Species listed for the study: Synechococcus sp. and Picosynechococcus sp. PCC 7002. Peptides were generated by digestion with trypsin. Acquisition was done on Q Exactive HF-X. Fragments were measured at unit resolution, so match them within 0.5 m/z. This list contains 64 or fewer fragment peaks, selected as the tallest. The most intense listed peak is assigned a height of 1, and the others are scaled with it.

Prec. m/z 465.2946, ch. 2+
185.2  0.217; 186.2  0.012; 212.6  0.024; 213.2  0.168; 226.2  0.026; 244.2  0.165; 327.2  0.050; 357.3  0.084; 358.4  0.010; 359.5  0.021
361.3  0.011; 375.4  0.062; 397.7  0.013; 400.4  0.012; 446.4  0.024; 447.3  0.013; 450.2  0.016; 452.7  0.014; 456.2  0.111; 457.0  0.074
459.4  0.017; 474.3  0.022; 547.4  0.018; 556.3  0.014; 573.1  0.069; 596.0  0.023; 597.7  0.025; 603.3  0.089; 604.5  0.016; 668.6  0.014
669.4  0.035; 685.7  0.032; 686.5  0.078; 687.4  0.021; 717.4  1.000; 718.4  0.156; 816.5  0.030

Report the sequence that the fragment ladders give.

The neutral mass is 928.575 Da for the 2+ precursor at m/z 465.2946.

The y-ion series, read from the C-terminus, with a start of 19.018 (water plus a proton):
y2 244.2: +225.2 = a gap that could be K/Q + P
y3 357.3: +113.1 = L/I
y5 603.3: +246.0 = a gap that could be D + M, or F + V, or M(+15.99) + V
y6 717.4: +114.1 = N
y7 816.5: +99.1 = V
Last y ion to whole peptide (MH+): 113.1 = L/I

b series, read from the N-terminus, beginning at a proton (1.007):
b2 213.2: +212.2 = a gap that could be D + P, or L/I + V
b3 327.2: +114.0 = N
b4 474.3: +147.1 = F
b6 686.5: +212.2 = a gap that could be D + P, or L/I + V
Taking water and the last b ion from MH+ leaves 225.1 = a gap that could be K/Q + P

The complement of y 357.3 lies 99.0 from b 474.3: V

Partial sequence: LVNFVL<gap 225.2>. Any L could be I.

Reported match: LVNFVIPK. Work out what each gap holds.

- PK: calculated 225.148, observed 225.2
The peptide's calculated mass is 928.575 Da.

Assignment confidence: 0.99
Peaks accounted for: 717.4: y6; 185.2: a2; 213.2: b2; 244.2: y2; 718.4: y6 13C; 603.3: y5; 357.3: y3; 686.5: b6; 327.2: b3; 669.4: b6-NH3; 816.5: y7; 226.2: y2-H2O; 446.4: a4; 474.3: b4; 359.5: y6++; 687.4: b6 13C; 604.5: y5 13C; 358.4: y3 13C